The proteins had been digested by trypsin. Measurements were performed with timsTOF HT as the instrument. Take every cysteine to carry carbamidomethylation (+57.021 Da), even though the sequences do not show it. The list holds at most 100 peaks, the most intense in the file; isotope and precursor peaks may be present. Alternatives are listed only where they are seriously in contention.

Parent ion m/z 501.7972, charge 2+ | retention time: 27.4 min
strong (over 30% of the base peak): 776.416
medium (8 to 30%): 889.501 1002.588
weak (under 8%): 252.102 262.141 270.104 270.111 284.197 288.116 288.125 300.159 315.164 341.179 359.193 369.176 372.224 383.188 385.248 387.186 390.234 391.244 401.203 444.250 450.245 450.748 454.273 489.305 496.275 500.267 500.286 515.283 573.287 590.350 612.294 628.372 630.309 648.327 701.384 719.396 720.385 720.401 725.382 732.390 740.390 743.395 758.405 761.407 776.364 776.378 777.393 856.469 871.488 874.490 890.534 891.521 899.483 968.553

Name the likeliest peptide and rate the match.
IIGETVKDK [firm, 99%]

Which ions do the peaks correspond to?
262.14: y2+, 284.20: b3+, 372.22: y3-H2O+, 387.19: int GETV, 390.23: y3+, 401.20: int IGET, 489.31: y4+, 496.28: b5-H2O+, 590.35: y5+, 701.38: y6-H2O+, 719.40: y6+, 720.40: y6+ isotope, 758.41: y7-H2O+, 776.42: y7+, 856.47: b8+, 871.49: y8-H2O+, 889.50: y8+, 1002.59: prec+

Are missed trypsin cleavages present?
1, on the C-terminal side of K7.

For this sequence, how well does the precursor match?
Error +4.1 ppm vs. calculated m/z 501.7951.

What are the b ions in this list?
b3 and b8.

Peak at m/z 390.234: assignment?
mz=390.234; ion=y3+; description=the last 3 residues (KDK), charge 1+